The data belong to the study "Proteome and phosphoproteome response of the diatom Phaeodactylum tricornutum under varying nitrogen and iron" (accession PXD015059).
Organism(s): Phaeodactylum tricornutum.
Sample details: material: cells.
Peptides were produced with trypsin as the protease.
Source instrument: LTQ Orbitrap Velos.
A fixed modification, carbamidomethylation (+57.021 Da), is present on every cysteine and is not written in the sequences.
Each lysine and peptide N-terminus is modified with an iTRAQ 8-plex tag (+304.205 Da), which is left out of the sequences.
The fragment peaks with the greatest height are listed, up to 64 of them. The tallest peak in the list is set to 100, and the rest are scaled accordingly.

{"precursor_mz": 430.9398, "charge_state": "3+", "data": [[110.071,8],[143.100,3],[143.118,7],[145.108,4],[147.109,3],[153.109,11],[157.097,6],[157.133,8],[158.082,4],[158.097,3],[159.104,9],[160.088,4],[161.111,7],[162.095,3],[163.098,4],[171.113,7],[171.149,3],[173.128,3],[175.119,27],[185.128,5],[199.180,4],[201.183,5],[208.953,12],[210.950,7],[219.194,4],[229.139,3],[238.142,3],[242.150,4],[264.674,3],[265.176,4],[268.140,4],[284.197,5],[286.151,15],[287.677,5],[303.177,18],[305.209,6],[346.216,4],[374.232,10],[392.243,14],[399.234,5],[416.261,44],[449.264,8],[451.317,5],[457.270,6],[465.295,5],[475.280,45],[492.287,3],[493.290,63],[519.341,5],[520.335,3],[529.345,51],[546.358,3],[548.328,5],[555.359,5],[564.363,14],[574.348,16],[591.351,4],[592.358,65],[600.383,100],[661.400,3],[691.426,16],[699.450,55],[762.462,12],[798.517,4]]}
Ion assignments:
- 175.119: y1
- 303.177: y2
- 416.261: y3
- 529.345: y4
- 265.176: y4^2
- 600.383: y5
- 699.450: y6
- 798.517: y7
- 392.243: b1
- 493.290: b2
- 592.358: b3
- 691.426: b4
- 762.462: b5
- 286.151: y2-17
- 399.234: y3-17
- 475.280: b2-18
- 574.348: b3-18
- 465.295: a2
- 564.363: a3
- 143.118: int(VA-28)
- 157.133: int(AL-28)
- 171.113: int(VA)
- 185.128: int(AL)
- 242.150: int(IQ)
- 284.197: int(VAL)
What it could be:
* STVVALIQR (confident)
Monoisotopic mass: 1289.7974 Da
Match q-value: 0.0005
Protein's organism: Phaeodactylum tricornutum
Observed mass: 1289.798 Da
Order not shown by the fragments: none